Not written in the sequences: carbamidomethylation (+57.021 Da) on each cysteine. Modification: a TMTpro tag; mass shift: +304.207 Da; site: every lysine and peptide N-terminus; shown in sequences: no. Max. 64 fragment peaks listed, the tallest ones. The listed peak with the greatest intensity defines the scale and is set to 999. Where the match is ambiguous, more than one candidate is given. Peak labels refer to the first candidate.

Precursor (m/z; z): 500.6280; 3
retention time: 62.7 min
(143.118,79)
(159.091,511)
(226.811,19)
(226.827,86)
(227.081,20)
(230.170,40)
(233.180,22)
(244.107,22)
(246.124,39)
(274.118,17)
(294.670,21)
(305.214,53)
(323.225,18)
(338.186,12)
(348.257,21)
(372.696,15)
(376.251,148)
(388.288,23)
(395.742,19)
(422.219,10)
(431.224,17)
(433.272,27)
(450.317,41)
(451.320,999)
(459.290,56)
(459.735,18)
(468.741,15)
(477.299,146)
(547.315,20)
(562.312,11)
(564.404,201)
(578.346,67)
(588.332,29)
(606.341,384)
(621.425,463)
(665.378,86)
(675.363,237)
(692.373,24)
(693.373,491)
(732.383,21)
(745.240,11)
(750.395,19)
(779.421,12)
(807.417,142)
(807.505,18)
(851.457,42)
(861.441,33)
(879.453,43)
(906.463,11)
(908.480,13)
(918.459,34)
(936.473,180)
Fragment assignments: 451.32 = y1 | 564.40 = y2 | 621.43 = y3 | 807.51 = y4 | 376.25 = b1 | 477.30 = b2 | 606.34 = b3 | 693.37 = b4 | 879.45 = b5 | 936.47 = b6 | 395.74 = y4-17(2+) | 459.29 = b2-18 | 588.33 = b3-18 | 675.36 = b4-18 | 861.44 = b5-18 | 918.46 = b6-18 | 348.26 = a1 | 578.35 = a3 | 665.38 = a4 | 851.46 = a5 | 908.48 = a6 | 244.11 = WG internal | 246.12 = SW-28 internal | 274.12 = SW internal | 159.09 = imm W | 305.21 = intact tag
Shortlist:
- ATESWGIK (99%)
PTMs: only the fixed ones; Chemical formula: C56[13C]14H112N12[15N]4O19; Theoretical neutral mass: 1498.8641 Da; Intensity explained: 85%; Bond coverage: 7 of 7; Protein match: Band 7 protein (Bd2304, Q6MKS9); Location: 144-151; Organism: Bdellovibrio bacteriovorus

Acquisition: The sample was obtained from Bdellovibrio bacteriovorus HD100. Experimental condition: strain: HD100 and K-12 MG1655; material: cell pellet; genotype: wild type; medium: Ca/HEPES buffer. Proteins were proteolysed with trypsin. Source instrument: Orbitrap Fusion Lumos.